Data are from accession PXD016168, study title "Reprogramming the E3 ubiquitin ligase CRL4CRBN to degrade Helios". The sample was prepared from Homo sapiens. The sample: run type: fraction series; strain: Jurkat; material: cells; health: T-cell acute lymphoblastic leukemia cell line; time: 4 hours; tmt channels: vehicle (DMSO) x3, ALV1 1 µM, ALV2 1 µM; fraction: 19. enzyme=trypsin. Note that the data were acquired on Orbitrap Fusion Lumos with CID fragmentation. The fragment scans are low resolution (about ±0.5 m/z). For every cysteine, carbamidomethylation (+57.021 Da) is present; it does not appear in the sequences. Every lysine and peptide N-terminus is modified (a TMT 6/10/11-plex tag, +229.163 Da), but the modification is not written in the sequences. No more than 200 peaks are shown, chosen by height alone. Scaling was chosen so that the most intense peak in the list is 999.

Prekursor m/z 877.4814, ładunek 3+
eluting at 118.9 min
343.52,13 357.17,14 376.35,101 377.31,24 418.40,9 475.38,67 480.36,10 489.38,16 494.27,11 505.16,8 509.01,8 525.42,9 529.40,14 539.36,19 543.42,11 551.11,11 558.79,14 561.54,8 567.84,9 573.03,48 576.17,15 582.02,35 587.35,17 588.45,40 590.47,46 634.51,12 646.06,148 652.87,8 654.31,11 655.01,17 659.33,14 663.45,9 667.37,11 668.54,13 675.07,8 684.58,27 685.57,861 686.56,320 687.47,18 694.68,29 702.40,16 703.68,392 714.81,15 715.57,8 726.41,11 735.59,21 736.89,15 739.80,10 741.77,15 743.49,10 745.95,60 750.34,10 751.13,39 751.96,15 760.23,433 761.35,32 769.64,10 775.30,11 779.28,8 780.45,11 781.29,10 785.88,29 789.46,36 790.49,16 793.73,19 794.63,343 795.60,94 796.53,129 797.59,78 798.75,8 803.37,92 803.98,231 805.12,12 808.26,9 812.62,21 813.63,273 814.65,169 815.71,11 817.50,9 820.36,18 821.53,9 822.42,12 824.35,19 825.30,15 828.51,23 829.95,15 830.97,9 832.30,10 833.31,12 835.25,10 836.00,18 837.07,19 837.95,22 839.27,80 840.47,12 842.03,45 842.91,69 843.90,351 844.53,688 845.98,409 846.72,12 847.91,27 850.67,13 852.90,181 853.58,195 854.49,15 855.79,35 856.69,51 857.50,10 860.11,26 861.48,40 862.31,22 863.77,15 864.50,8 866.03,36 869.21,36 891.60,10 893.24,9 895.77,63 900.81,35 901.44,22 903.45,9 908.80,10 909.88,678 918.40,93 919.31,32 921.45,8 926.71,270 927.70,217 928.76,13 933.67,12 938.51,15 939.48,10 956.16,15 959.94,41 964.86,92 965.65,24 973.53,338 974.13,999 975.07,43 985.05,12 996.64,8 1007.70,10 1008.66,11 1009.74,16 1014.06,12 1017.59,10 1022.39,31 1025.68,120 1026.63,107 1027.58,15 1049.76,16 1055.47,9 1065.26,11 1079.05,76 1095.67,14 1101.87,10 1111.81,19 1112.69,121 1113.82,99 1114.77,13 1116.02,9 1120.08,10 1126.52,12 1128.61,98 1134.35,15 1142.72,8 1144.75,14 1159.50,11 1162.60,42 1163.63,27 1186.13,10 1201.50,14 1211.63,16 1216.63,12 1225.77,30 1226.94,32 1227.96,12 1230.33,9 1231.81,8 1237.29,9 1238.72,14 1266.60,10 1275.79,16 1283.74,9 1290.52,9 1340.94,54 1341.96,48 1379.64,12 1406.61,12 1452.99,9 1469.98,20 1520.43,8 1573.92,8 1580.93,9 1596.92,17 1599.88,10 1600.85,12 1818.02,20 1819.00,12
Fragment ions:
376.35 → y1
475.38 → y2
588.45 → y3
685.57 → y4
813.63 → y5
926.71 → y6
1112.69 → y8
1225.77 → y9
1340.94 → y10
1162.60 → b10
582.02 → b10++
646.06 → b11++
703.68 → b12++
760.23 → b13++
852.90 → b15++
1818.02 → b16
909.88 → b16++
973.53 → b17++
1022.39 → b18++
796.53 → y5-NH3
573.03 → b10-H2O++
751.13 → b13-H2O++
843.90 → b15-H2O++
803.37 → b14++ or y12++
1025.68 → y7 or b9
377.31 → y1 iso1
686.56 → y4 iso1
797.59 → y5-NH3 iso1
814.65 → y5 iso1
1113.82 → y8 iso1
1163.63 → b10 iso1
1341.96 → y10 iso1
1819.00 → b16 iso1
Match: STSSAMSGSHQDLSVIQPIVK (99%)
Modifications: only the fixed ones
Formula: C107[13C]8H194N28[15N]2O37S
Calculated monoisotopic mass: 2629.4151 Da
Bond coverage: 10 of 20
Protein match: Rab-3A-interacting protein (RAB3IP, Q96QF0)
Location: 288-308
Measured neutral mass: 2629.422 Da
Order not shown by the fragments: S1-H10, S14-V15